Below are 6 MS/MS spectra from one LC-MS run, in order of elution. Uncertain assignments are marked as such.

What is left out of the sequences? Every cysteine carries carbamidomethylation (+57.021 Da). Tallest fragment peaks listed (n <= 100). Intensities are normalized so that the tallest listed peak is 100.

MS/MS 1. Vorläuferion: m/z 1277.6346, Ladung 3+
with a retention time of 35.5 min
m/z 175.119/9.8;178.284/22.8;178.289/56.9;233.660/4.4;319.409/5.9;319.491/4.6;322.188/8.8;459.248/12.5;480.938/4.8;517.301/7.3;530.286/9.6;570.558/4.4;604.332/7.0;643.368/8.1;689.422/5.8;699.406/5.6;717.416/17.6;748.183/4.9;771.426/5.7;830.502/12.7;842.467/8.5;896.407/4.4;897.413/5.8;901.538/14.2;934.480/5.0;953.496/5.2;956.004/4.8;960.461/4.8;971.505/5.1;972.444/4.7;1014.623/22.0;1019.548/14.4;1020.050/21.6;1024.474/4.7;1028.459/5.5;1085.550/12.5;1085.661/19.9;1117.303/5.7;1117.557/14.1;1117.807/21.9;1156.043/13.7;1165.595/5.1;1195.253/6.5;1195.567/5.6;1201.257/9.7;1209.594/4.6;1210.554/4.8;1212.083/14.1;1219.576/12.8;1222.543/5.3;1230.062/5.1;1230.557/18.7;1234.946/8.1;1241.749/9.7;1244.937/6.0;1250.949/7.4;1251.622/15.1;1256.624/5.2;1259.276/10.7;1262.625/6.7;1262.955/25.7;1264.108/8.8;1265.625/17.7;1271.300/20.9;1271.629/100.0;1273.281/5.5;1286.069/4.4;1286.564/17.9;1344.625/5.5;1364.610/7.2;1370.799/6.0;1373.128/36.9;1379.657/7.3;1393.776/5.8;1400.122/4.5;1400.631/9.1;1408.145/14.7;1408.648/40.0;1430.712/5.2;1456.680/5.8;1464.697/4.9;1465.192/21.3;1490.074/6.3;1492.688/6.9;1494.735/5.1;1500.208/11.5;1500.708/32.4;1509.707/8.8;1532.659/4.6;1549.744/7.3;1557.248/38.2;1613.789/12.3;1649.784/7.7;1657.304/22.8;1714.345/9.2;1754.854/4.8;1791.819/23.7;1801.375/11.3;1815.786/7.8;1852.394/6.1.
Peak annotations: y1+ +R = 175.119 | y2+ +F = 322.188 | y3+ +H = 459.248 | y4+ +A = 530.286 | y5+ +L = 643.368 | y6+ +Q = 771.426 | y7+ +A = 842.467 | y8+ +E = 971.505 | y9+ +N = 1085.550 | y11+ +YM = 1379.657 | y15+ = 1791.819 | y15++ = 896.407 | y16++ +K = 960.461 | y30++ = 1714.345 | y32++ +SS = 1801.375 | y32+++ = 1201.257 | b5+ = 517.301 | b6+ +S = 604.332 | b7+ +I = 717.416 | b8+ +L = 830.502 | b9+ +A = 901.538 | b10+ +I = 1014.623 | b11+ +A = 1085.661 | b13+ +GV = 1241.749 | b14+ +E = 1370.799 | y8-H2O+ = 953.496 | y20-NH3++ = 1222.543 | y21-H2O++ = 1286.564 | y23-H2O++ = 1364.610 | y24-H2O++ = 1400.122 | y24-NH3++ = 1400.631 | y25-H2O++ = 1456.680 | y26-NH3++ = 1492.688 | b7-H2O+ = 699.406 | a7+ = 689.422 | p-H2O+++ = 1271.629
Top candidate: KTSSLSILAIAGVEPYQEKPGEEYMNEAQLAHFR, carrying an aluminium ion in place of three protons (+23.958 Da) at an undetermined site
Match confidence: high, 90%

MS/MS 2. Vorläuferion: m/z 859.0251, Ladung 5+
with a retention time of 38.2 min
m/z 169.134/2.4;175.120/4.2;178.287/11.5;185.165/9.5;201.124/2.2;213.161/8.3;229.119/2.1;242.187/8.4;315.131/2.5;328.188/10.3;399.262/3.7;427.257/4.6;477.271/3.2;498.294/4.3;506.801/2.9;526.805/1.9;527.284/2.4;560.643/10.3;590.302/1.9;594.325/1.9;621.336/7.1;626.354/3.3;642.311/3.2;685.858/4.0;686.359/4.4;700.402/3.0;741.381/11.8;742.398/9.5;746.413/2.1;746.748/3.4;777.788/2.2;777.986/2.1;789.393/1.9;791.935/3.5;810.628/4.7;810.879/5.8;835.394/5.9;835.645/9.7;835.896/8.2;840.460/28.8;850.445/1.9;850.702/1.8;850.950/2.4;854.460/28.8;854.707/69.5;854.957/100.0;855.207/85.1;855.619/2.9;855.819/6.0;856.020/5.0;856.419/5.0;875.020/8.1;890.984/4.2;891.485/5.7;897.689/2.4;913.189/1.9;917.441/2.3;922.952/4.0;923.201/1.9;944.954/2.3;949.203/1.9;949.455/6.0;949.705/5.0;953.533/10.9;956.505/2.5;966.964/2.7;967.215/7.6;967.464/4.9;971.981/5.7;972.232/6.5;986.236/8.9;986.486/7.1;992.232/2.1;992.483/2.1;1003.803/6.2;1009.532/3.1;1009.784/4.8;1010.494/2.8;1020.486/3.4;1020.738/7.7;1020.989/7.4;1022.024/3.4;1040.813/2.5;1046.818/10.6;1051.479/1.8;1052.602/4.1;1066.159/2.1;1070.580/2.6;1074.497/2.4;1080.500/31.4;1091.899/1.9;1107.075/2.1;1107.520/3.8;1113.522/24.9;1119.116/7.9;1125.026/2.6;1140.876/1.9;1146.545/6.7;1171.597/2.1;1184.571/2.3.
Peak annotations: none made
Top candidate: unknown

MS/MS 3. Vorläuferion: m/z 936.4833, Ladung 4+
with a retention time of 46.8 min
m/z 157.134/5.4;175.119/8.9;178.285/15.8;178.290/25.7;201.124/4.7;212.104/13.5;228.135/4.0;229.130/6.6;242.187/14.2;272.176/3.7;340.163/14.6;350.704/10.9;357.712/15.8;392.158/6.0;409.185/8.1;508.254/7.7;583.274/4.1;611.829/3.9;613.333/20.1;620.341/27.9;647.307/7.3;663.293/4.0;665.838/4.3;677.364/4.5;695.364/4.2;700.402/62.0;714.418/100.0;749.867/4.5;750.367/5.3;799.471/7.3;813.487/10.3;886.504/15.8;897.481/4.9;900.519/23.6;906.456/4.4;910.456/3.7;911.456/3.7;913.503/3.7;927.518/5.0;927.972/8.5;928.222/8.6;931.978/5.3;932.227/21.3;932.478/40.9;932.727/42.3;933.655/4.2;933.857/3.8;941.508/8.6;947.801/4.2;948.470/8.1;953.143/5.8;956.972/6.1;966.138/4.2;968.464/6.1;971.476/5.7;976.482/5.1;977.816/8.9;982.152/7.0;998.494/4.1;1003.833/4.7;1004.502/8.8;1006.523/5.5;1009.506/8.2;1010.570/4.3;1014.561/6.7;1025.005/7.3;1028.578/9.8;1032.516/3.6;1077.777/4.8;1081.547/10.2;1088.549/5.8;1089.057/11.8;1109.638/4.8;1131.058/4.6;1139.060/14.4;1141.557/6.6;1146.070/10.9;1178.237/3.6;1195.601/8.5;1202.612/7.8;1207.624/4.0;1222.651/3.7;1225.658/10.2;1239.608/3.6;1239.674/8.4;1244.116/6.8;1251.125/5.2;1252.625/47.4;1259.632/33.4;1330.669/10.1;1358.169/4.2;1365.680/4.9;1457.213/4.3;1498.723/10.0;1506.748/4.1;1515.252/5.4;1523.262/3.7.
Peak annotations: none made
Top candidate: unidentified

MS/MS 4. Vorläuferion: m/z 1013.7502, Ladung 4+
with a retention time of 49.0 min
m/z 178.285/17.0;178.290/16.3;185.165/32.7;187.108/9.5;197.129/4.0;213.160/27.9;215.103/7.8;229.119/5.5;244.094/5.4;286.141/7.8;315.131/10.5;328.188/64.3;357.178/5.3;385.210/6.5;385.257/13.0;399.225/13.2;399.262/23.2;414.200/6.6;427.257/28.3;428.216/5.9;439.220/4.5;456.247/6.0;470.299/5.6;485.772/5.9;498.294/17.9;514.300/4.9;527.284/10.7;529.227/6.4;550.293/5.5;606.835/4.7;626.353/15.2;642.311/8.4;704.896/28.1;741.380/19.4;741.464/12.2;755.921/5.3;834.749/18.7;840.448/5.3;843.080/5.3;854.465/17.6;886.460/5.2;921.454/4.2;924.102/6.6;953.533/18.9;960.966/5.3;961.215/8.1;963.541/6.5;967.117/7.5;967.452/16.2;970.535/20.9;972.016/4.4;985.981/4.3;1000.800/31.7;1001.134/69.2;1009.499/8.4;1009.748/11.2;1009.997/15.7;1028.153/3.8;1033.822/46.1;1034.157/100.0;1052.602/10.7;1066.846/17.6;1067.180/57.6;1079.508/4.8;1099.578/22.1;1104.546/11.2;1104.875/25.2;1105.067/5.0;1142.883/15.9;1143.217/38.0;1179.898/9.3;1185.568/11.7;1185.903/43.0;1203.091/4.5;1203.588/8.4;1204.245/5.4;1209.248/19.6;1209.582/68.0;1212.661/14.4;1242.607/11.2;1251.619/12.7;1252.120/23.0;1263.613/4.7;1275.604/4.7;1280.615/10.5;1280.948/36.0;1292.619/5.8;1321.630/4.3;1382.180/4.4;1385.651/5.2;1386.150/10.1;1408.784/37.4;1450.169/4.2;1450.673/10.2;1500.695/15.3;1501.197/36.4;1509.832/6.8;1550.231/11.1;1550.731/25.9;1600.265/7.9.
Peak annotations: none made
Top candidate: unidentified

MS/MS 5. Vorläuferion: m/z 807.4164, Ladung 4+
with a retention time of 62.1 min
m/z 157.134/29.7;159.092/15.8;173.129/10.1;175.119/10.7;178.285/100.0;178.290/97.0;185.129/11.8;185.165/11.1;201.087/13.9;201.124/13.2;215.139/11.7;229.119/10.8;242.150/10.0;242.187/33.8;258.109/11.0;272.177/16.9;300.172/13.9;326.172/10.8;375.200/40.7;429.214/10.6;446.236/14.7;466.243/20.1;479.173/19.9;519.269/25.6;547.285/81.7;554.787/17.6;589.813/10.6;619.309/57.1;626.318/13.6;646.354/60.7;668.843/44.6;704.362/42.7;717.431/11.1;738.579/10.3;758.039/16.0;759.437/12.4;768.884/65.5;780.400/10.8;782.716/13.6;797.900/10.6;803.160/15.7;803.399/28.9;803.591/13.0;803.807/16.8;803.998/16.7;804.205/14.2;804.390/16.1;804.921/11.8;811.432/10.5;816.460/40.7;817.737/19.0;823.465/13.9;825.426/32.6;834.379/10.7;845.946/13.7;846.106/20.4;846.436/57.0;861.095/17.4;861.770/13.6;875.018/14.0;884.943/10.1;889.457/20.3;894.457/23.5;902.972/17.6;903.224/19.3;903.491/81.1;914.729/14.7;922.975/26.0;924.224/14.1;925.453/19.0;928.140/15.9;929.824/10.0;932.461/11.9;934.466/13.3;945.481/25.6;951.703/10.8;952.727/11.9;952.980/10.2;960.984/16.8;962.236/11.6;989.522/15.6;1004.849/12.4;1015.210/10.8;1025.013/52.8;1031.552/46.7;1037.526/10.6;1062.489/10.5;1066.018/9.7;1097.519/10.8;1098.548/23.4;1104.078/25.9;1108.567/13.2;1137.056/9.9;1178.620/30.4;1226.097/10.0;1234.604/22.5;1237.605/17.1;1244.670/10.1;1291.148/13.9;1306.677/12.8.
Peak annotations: y1+ +R = 175.119 | y3+ +GE[+14.0157] = 375.200 | y4+ +A = 446.236 | y5+ +T = 547.285 | y6+ +V = 646.354 | y7+ +L = 759.437 | y8+ +G = 816.460 | y9+ +S = 903.491 | y10+ +Q = 1031.552 | y11+ +F = 1178.620 | y11++ = 589.813 | y12+ +Q = 1306.677 | y15++ +IQE[+14.0157] = 845.946 | b9+ = 1037.526 | b9++ = 519.269 | b10+ +A = 1108.567 | b10++ = 554.787 | b11+ +E = 1237.605 | b11++ = 619.309 | b12++ +V = 668.843 | b13++ +A = 704.362 | b14++ +E = 768.884 | b15++ +I = 825.426 | b16++ +Q = 889.457 | b17++ +E[+14.0157] = 960.984 | b18++ +Q = 1025.013 | b19++ +F = 1098.548 | b22++ +QSG = 1234.604 | b23++ +L = 1291.148 | b23+++ = 861.095 | y4-NH3+ = 429.214 | y14-H2O++ = 780.400 | b22-NH3++ = 1226.097 | p-NH3++++ = 803.160 | IS-CO internal = 173.129 | EA internal = 201.087 | IS internal = 201.124 | EV internal = 229.119 | IQ internal = 242.150
Top candidate: KHEIISEAEAEVAEIQE[+14.0157]QFQSGLVTAGE[+14.0157]R
Match confidence: high, 90%
Backbone bonds with an ion: 19 of 28

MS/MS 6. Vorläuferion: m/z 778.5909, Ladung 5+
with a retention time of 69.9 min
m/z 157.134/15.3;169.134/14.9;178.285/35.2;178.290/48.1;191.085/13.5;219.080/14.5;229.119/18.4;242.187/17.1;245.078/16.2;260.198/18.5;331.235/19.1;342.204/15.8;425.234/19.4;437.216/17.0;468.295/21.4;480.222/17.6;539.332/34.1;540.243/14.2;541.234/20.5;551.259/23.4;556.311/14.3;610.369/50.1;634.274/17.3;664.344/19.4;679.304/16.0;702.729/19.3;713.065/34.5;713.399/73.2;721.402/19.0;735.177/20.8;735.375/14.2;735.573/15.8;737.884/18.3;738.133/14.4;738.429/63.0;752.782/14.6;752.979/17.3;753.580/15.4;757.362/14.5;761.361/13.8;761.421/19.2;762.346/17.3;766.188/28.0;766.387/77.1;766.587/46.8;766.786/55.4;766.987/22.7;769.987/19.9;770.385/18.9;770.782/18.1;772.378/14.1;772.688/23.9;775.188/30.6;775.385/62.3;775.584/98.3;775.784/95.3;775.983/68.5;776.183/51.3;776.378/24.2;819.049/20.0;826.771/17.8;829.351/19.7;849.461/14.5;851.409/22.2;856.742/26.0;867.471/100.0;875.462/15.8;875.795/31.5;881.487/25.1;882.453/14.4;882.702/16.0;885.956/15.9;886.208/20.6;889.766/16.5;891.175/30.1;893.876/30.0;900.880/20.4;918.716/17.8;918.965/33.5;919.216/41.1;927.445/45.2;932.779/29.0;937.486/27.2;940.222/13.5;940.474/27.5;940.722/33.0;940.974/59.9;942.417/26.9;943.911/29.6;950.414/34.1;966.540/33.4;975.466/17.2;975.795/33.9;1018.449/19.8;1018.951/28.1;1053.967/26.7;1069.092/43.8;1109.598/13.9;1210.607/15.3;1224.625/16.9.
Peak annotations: y2+ +LK = 260.198 | y3+ +A = 331.235 | y4+ +H = 468.295 | y5+ +A = 539.332 | y6+ +A = 610.369 | y7+ +Q = 738.429 | y8+ +E = 867.471 | y9+ +V = 966.540 | y10+ +E[+14.0157] = 1109.598 | y11+ +D = 1224.625 | y14++ +ALL = 761.421 | y23+++ = 875.462 | y24+++ +W = 937.486 | b2+ +MS = 219.080 | b9+ = 942.417 | b10++ +H = 540.243 | b22+++ = 851.409 | b24+++ +LD = 927.445 | y2-H2O+ = 242.187 | y7-NH3+ = 721.402 | y8-H2O+ = 849.461 | y8-H2O++ = 425.234 | a2+ = 191.085 | p-NH3^5 = 775.188 | E[+14.0157]VV internal = 342.204 | GHE[+14.0157]V internal = 437.216 | p-NH3^5 M+1 = 775.385 | p-NH3^5 M+2 = 775.584 | p-NH3^5 M+3 = 775.784 | y23+++ M+1 = 875.795
Top candidate: MSMGHE[+14.0157]VVGHWFNEEVKENLALLDE[+14.0157]VEQAAHALK
Match confidence: very low, 25%

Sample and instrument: The material is from Escherichia coli. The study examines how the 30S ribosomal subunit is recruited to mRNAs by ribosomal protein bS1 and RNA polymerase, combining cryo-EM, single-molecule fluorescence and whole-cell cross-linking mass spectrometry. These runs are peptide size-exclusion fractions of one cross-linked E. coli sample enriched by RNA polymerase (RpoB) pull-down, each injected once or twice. Experimental condition: fraction: peptide SEC fraction 5. The protein sample was treated with trypsin for digestion. The peptide ions were fragmented by HCD; the mass spectrometer was Orbitrap Fusion Lumos.